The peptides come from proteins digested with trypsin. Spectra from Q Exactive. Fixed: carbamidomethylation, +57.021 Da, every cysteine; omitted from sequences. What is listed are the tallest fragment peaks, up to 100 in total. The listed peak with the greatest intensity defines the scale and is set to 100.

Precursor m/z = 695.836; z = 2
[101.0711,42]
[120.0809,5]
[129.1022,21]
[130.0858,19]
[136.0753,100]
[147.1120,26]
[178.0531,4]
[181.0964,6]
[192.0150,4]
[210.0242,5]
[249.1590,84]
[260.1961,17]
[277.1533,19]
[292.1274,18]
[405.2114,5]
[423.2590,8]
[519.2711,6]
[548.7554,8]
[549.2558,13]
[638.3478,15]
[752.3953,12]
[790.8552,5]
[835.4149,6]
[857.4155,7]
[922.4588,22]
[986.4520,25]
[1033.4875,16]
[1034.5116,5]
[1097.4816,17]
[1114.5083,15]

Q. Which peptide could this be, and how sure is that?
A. LYQSM(ox)NSQYLK
ID confidence: 99%

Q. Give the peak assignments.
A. [(101.07, "imm(Q)"), (129.10, "y(1)-18"), (130.09, "y(1)-17"), (136.08, "imm(Y)"), (147.11, "y(1)"), (249.16, "a(2)"), (260.20, "y(2)"), (277.15, "b(2)"), (292.13, "int. YQ"), (405.21, "b(3)"), (423.26, "y(3)"), (548.76, "y(9)-18(2+)"), (638.35, "y(5)"), (752.40, "y(6)"), (922.46, "y(8)-64"), (986.45, "y(8)"), (1097.48, "y(9)-17"), (1114.51, "y(9)")]

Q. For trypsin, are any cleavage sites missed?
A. Count: 0.

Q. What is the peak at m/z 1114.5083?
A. Assignment for m/z 1114.5083: y(9), i.e. the last 9 residues (QSMNSQYLK), charge 1+.

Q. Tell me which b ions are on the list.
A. b2 and b3.